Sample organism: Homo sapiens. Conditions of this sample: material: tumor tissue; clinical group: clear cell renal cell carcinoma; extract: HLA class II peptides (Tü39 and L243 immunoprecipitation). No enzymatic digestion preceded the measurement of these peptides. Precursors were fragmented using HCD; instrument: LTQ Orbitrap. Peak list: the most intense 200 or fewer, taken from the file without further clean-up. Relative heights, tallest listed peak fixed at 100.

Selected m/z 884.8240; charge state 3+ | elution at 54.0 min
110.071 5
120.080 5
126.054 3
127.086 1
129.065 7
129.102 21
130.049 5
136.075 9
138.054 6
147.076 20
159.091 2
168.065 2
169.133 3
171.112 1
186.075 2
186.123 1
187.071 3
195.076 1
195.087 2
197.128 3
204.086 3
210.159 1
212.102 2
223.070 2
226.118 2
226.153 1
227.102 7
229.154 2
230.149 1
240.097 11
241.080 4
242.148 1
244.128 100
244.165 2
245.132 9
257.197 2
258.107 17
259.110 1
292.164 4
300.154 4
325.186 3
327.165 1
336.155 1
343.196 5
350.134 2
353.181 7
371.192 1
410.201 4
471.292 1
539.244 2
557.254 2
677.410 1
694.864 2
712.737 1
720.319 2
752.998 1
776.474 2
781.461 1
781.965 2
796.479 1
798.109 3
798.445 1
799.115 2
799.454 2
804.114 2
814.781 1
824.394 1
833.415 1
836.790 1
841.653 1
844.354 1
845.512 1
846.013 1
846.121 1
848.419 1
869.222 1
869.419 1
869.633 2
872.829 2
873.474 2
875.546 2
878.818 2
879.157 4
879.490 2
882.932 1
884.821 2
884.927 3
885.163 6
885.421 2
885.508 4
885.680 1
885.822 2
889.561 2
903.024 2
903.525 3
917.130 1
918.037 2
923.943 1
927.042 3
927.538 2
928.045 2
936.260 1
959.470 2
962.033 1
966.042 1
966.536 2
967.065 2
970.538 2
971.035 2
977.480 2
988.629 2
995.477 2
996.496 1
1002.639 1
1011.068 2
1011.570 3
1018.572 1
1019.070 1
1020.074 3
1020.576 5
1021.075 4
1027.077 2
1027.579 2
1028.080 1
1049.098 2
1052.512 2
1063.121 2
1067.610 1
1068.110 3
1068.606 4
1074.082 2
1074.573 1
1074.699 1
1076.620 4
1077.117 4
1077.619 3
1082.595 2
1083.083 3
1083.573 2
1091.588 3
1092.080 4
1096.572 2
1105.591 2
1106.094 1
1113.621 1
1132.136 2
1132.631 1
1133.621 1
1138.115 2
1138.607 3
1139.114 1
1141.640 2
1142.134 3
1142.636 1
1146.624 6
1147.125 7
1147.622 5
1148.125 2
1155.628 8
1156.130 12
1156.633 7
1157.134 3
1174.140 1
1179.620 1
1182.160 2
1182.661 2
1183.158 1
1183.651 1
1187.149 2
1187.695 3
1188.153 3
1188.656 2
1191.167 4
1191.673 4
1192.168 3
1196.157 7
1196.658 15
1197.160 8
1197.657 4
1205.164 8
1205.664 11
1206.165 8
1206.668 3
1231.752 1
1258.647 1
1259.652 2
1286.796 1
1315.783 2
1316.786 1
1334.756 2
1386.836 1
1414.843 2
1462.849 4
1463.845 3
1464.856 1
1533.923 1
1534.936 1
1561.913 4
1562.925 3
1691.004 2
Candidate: EQLGEYKFQNALLVRYTKKVPQ, 0.90
Elemental formula: C122H194N32O34
Error: +2.5 ppm
Intensity explained: 58%
Neutral mass: 2651.450 Da
Peak identities: 244.128 = y2, 147.076 = y1, 258.107 = b2, 1196.658 = b20-NH3^2+, 1156.130 = b19^2+ isotope, 240.097 = b2-H2O, 1205.664 = b20^2+ isotope, 136.075 = Y immonium, 245.132 = y2 isotope, 1197.160 = b20-NH3^2+ isotope, 1155.628 = b19^2+, 1206.165 = b20^2+ 2nd isotope, 1205.164 = b20^2+, 129.065 = y1-H2O, 1196.157 = b20-H2O^2+, 353.181 = b3-H2O, 1156.633 = b19^2+ 2nd isotope, 227.102 = y2-NH3, 1147.125 = b19-H2O^2+ isotope, 1146.624 = b19-H2O^2+, 885.163 = prec^3+ isotope, 1147.622 = b19-H2O^2+ 2nd isotope, 130.049 = y1-NH3, 343.196 = y3, 120.080 = F immonium, 292.164 = internal-YK, 300.154 = internal-LGE, 410.201 = b4-H2O, 1197.657 = b20-NH3^2+ 2nd isotope, 879.157 = prec-H2O^3+ isotope, 241.080 = b2-NH3, 1206.668 = b20^2+ 3rd isotope, 903.525 = y15^2+ isotope, 197.128 = internal-VP, 1142.134 = y19^2+ isotope, 325.186 = y3-H2O, 1157.134 = b19^2+ 3rd isotope, 187.071 = internal-GE, 169.133 = internal-VP-CO, 1091.588 = b18^2+, 720.319 = b6, 903.024 = y15^2+, 967.065 = y16^2+, 884.821 = prec^3+, 799.454 = y20^3+ isotope, 557.254 = b5, 350.134 = internal-GEY, 539.244 = b5-H2O, 995.477 = b8, 878.818 = prec-H2O^3+, 1141.640 = y19^2+, 799.115 = y20^3+, 226.118 = y2-H2O, 1148.125 = b19-H2O^2+ 3rd isotope, 257.197 = internal-KK, 879.490 = prec-H2O^3+ 2nd isotope, 371.192 = b3, 171.112 = internal-LG, 1142.636 = y19^2+ 2nd isotope, 471.292 = y4, 242.148 = internal-QL, 848.419 = b7, 230.149 = internal-TK, 259.110 = b2 isotope, 1231.752 = y10